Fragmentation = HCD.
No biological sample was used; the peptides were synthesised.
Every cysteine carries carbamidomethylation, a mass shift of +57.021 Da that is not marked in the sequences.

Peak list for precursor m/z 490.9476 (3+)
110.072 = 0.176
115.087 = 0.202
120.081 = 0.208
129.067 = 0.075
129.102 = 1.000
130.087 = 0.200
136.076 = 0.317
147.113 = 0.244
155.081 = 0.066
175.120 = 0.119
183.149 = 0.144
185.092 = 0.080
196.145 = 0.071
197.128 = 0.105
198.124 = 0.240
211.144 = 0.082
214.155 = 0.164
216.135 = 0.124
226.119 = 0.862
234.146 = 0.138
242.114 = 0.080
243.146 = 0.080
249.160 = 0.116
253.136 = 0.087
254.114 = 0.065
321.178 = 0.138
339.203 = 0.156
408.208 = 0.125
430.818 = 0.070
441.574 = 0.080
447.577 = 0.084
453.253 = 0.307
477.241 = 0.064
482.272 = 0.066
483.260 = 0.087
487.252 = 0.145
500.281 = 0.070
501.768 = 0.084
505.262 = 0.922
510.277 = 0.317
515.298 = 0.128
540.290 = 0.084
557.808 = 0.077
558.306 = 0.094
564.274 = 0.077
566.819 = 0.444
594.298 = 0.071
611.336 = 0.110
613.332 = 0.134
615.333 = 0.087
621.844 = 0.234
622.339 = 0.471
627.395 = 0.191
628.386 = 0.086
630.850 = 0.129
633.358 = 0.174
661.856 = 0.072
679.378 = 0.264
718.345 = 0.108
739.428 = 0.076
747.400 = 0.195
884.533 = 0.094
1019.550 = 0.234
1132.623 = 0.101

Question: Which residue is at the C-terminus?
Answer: K (lysine).

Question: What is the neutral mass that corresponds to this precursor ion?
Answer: The neutral mass is 1469.821 Da, from (m/z − 1.00728) × 3.

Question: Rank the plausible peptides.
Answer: LPQIGSKNKPSSSK
Probability correct: 99%
Lower-ranked matches: none

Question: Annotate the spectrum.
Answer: y1-H2O+ at 129.102; y1-NH3+ at 130.087; y1+ at 147.113; a2+ at 183.149; int PS at 185.092; int PQ-CO at 198.124; b2+ at 211.144; y2-H2O+ at 216.135; int PQ at 226.119; y2+ at 234.146; int KN at 243.146; y5++ at 253.136; y3+ at 321.178; b3+ at 339.203; y4+ at 408.208; y13+++ at 453.253; int PQIGS at 483.260; y5-H2O+ at 487.252; y10-NH3++ at 501.768; y5+ at 505.262; y10++ at 510.277; y11-NH3++ at 558.306; y11++ at 566.819; y12-H2O++ at 621.844; y12-NH3++ at 622.339; y12++ at 630.850; y6+ at 633.358; y13++ at 679.378; y7+ at 747.400; y10+ at 1019.550; y11+ at 1132.623